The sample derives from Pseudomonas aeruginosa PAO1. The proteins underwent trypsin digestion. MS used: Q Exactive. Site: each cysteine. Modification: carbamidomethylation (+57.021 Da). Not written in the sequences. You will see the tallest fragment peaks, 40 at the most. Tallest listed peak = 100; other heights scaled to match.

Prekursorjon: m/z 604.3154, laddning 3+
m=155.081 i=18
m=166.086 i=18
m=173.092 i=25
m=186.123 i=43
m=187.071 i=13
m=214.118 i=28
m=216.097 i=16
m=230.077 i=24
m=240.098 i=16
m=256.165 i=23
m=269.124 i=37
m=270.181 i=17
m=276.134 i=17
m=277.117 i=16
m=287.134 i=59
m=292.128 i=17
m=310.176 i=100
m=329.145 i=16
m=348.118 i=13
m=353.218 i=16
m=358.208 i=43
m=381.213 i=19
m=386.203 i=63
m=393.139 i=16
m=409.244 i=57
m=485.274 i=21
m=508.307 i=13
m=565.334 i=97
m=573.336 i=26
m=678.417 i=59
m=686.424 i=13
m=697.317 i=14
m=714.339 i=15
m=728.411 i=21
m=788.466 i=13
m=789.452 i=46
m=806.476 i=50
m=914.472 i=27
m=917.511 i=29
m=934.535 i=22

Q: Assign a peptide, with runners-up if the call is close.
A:
- ATNVVDNYQQLGVVYK, probability 99%

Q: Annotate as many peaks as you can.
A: y2+ = 310.176; y3+ = 409.244; y5+ = 565.334; y6+ = 678.417; y7+ = 806.476; y8+ = 934.535; b2+ = 173.092; b3+ = 287.134; b4+ = 386.203; b5+ = 485.274; b7+ = 714.339; y7-NH3+ = 789.452; y8-NH3+ = 917.511; b2-H2O+ = 155.081; b3-H2O+ = 269.124; b7-NH3+ = 697.317; a4+ = 358.208; int(NV-CO) = 186.123; int(NV) = 214.118; int(TN) = 216.097; int(DN) = 230.077; int(GVV) = 256.165; int(LGV) = 270.181; int(YQ) = 292.128; int(VDN) = 329.145; int(DNY) = 393.139

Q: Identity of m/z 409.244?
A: The identity of the m/z 409.244 peak is y3+: the last 3 residues (VYK), charge 1+.

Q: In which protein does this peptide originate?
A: Porin B (oprB, Q51485), residues 340 to 355; the same sequence is also encoded elsewhere (other genes: 1).

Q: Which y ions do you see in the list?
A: y2, y3, y5, y6, y7 and y8.